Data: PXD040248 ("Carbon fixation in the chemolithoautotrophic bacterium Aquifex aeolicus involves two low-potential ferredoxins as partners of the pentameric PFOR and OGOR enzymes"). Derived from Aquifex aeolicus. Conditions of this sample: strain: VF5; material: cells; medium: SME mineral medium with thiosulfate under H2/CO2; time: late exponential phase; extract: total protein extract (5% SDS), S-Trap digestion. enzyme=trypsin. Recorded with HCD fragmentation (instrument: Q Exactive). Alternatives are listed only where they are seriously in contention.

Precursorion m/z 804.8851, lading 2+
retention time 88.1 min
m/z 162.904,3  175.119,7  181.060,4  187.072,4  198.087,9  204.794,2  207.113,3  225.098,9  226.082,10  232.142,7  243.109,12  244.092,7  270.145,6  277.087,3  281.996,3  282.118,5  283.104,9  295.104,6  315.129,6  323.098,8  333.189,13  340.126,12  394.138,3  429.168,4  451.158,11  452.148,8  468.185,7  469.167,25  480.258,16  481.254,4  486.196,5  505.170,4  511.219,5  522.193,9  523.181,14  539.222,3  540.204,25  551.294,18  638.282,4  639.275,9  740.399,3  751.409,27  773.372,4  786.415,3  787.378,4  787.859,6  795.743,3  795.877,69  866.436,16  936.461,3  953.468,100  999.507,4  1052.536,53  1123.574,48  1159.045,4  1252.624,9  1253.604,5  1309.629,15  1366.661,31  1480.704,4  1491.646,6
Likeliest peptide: QNGGEAVSDSLAFTGR [very strong]
Theoretical neutral mass: 1607.7540 Da; Mass error: +1.0 ppm; Intensity explained: 79%; Source protein: Uncharacterized protein aq_1259 (aq_1259, O67300); Position in protein: 247-262; Measured neutral mass: 1607.756 Da; Order taken from the database: S10-L11
Interpreted peaks: y1 175.119, int(GE) 187.072, b2-H2O 225.098, b2-NH3 226.082, y2 232.142, b2 243.109, int(GGE) 244.092, b3-H2O 282.118, b3-NH3 283.104, int(GGEA) 315.129, y3 333.189, b4-NH3 340.126, b5-H2O 468.185, b5-NH3 469.167, y4 480.258, b5 486.196, b6-H2O 539.222, b6-NH3 540.204, y5 551.294, b7-NH3 639.275, y7 751.409, p-H2O^2+ 795.877, y8 866.436, y9 953.468, y10 1052.536, y11 1123.574, y12 1252.624, y13 1309.629, y14 1366.661, y15 1480.704